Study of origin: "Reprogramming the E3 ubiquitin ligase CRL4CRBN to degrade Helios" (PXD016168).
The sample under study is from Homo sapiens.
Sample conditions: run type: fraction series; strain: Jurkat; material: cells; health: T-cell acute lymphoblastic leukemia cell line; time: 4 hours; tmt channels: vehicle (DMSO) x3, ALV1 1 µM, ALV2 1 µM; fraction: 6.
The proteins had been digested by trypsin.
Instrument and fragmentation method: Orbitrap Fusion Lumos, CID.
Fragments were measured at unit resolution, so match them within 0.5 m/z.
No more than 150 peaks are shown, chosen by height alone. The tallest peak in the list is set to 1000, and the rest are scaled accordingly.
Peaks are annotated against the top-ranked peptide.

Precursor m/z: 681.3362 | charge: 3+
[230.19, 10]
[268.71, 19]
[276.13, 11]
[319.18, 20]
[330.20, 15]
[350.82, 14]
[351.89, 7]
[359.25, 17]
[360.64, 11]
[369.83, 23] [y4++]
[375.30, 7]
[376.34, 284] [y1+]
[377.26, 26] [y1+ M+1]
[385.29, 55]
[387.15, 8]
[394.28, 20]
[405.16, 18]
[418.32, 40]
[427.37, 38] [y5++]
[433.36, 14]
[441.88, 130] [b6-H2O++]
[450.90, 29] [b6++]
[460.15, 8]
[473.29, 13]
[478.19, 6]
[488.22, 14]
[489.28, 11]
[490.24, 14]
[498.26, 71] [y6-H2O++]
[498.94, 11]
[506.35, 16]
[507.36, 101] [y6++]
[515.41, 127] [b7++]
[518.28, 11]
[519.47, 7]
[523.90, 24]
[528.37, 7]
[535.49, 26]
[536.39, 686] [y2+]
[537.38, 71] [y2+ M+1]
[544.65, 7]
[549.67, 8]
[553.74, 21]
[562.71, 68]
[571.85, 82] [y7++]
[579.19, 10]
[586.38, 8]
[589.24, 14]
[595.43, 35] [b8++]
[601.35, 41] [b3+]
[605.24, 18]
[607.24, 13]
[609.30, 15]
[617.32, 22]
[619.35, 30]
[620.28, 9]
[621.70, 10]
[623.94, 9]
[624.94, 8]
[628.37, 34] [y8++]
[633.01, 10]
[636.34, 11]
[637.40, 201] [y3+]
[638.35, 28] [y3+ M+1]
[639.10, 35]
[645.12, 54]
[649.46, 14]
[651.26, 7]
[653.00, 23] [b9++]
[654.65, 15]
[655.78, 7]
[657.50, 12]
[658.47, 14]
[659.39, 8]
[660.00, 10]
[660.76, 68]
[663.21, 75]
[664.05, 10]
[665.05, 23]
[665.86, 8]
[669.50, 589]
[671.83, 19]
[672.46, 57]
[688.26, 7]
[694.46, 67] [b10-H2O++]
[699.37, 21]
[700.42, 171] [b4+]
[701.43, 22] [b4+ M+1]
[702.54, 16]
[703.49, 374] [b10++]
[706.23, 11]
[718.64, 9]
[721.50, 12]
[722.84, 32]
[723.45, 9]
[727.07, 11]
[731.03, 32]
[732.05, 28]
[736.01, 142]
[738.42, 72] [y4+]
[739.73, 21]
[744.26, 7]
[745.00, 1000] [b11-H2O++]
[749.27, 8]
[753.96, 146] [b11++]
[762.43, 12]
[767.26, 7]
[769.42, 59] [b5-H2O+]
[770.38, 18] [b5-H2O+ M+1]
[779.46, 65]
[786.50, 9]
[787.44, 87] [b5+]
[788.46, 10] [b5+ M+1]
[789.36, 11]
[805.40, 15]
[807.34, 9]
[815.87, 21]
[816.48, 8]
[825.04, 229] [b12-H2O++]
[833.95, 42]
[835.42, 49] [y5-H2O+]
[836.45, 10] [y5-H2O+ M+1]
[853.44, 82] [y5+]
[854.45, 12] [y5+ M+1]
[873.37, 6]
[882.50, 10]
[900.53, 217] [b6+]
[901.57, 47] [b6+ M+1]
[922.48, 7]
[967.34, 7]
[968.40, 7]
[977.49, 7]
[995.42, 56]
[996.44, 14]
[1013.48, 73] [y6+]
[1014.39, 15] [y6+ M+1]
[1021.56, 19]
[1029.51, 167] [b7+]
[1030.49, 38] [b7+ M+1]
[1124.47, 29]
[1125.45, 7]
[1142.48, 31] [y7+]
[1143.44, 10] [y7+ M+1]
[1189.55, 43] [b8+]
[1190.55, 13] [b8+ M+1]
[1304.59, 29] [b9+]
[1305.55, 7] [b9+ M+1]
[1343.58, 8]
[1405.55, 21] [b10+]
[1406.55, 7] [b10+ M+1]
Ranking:
* [TMT6plex]-ENQVSIEC[Carbamidomethyl]DTTC[Carbamidomethyl]K[TMT6plex]: 99%
Formula: C77[13C]8H142N20[15N]2O31S2
Calculated monoisotopic mass: 2040.9862 Da
Mass error: +0.3 ppm
Share of listed intensity explained: 67%
Bonds covered: 10 of 12
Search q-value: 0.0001
Protein: NF-X1-type zinc finger protein NFXL1 (NFXL1, Q6ZNB6)
Precursor neutral mass: 2040.987 Da